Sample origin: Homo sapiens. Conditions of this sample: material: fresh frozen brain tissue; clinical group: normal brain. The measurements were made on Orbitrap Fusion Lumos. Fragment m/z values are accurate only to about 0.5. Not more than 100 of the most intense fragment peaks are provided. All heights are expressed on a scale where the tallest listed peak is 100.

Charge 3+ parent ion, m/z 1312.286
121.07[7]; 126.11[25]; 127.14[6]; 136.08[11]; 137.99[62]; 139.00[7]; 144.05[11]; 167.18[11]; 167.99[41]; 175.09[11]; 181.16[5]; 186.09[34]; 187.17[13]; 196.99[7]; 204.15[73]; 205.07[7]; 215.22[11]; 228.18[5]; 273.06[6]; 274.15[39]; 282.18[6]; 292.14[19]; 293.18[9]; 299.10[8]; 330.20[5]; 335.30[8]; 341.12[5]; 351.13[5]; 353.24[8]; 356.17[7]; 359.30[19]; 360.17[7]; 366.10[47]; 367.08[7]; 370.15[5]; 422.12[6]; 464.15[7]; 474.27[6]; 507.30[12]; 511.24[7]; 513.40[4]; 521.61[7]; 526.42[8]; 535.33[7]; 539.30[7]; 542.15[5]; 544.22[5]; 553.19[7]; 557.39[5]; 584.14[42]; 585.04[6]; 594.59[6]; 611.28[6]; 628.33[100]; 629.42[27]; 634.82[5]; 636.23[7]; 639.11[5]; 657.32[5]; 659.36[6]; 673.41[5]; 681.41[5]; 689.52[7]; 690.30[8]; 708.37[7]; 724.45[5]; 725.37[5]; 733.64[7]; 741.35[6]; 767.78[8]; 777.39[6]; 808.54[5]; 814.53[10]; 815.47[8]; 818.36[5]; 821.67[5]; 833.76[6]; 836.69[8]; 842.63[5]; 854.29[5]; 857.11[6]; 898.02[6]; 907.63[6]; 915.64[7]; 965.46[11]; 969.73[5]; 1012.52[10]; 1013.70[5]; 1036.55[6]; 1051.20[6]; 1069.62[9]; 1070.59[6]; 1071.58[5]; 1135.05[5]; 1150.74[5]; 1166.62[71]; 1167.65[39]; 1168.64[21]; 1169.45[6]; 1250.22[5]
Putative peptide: TLYEEAEEANDLSQQVANLAIS(ph)PTTPGPTWPGDALR - leaning; alternatively TLYEEAEEANDLS(ph)QQVANLAISPTTPGPTWPGDALR - doubtful; alternatively TLYEEAEEANDLSQQVANLAISPTT(ph)PGPTWPGDALR - doubtful
Too few site-determining ions to place the modification firmly.
Organism: Homo sapiens | Neutral mass: 3933.836 Da
Interpreted peaks, assuming the first:
immonium Y: 136.08
y1: 175.09
b2: 215.22
y3: 359.30
y4: 474.27
b4: 507.30
y11^2: 584.14
y6: 628.33
y6 isotope: 629.42
y7: 814.53
b7-18: 818.36
y8: 915.64
b8: 965.46
y9: 1012.52
y9 isotope: 1013.70
b9: 1036.55
y10: 1069.62
y10 isotope: 1070.59
y11: 1166.62
y11 isotope: 1167.65